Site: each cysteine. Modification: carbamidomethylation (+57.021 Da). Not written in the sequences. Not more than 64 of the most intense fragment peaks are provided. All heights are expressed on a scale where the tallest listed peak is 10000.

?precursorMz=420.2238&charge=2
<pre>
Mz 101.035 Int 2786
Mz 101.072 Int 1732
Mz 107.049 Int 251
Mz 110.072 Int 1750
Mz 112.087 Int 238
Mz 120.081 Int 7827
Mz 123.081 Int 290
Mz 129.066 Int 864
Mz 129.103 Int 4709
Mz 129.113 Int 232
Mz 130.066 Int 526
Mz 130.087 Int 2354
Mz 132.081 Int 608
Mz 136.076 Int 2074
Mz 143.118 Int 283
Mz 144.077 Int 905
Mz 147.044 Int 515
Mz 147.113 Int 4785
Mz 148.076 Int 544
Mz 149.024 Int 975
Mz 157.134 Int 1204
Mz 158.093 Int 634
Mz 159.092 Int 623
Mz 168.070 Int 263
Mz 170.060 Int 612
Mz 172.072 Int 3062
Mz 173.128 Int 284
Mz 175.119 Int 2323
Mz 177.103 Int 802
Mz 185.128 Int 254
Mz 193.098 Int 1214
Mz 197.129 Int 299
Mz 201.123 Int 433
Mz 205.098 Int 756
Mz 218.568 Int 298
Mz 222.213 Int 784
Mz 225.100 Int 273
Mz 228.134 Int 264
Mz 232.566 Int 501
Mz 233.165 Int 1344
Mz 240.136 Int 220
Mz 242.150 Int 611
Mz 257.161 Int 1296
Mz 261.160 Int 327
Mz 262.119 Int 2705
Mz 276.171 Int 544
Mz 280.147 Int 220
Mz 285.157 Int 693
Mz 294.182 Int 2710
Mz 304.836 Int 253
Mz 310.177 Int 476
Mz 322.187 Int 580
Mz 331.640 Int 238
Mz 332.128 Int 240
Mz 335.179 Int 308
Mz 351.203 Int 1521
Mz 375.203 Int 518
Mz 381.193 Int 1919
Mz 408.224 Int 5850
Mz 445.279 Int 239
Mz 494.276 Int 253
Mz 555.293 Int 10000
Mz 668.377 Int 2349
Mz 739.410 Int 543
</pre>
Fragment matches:
555.29: y5
120.08: F immonium
408.22: y4
147.11: y1
129.10: y1-H2O
172.07: b2
101.04: b1
294.18: y2
262.12: FGG internal
130.09: y1-NH3
668.38: y6
351.20: y3
233.17: IF-CO internal
257.16: a3
157.13: AI-CO internal
144.08: a2
177.10: FG-CO internal
205.10: FG internal
285.16: b3
276.17: y2-H2O
739.41: y7
375.20: IFGG internal
261.16: IF internal
185.13: AI internal
Peptide: [Carbamyl]-GAIFGGFK
How sure: 99%
Calculated mass: 838.4337 Da
Precursor error: -0.8 ppm
Bond coverage: 7 of 7
Protein: Alcohol dehydrogenase 1C (ADH1C, P00326)
Location: 317-324
Protein's organism: Homo sapiens
Precursor neutral mass: 838.433 Da
Residues whose order the peaks leave open: none

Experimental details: The sample was taken from Homo sapiens. The sample: material: liver tissue; method: LC-MS/MS, Q Exactive HF. Digestion protease: trypsin. The fragmentation method was HCD.